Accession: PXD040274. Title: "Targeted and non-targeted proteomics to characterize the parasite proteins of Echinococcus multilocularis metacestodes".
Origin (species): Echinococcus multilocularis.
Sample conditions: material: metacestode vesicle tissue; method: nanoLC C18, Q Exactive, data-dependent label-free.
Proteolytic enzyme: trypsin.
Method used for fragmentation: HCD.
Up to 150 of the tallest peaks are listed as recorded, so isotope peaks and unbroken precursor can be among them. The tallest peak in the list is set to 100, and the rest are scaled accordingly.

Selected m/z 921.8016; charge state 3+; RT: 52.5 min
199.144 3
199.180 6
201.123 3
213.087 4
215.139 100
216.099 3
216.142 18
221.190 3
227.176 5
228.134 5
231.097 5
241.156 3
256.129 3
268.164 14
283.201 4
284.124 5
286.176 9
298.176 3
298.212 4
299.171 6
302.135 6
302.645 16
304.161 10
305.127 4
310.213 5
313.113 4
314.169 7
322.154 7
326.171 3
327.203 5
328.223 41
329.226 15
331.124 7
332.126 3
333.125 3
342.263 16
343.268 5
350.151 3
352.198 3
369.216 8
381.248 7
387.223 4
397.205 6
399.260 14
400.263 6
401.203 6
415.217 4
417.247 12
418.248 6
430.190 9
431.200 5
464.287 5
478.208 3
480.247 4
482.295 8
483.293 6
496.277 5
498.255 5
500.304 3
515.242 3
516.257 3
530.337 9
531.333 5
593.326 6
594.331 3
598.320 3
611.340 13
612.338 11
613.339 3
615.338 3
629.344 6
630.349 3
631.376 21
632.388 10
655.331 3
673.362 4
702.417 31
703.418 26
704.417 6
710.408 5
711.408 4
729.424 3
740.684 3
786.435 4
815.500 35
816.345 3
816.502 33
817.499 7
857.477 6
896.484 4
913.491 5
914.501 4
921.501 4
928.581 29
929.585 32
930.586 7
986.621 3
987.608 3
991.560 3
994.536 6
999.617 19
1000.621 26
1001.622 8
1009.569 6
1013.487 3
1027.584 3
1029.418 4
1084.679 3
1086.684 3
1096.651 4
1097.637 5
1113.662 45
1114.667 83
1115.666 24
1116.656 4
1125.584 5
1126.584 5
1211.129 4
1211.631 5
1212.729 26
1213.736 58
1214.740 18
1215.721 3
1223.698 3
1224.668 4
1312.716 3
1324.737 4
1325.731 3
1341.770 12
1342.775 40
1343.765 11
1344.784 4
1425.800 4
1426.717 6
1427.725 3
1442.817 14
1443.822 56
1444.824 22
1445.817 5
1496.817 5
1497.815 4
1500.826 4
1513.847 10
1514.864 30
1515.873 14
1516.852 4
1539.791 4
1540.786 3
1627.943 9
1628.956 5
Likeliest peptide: WYQTAAVQYILDSVMHALSLNPSR 0.90
Modified residues: none; Molecular formula: C125H191N33O36S; Calculated monoisotopic mass: 2762.3850 Da; Mass error: -0.7 ppm; Share of listed intensity explained: 4%; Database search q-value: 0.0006; Species: Echinococcus multilocularis; Measured neutral mass: 2762.383 Da
Fragment annotation:
322.154	a2
994.536	y9
857.477	y8
1426.717	y13
1125.584	y10
1126.584	y10+i
673.362	y6
1224.668	y11
1539.791	y14
786.435	y7
350.151	b2
478.208	b3
1540.786	y14+i
1427.725	y13+i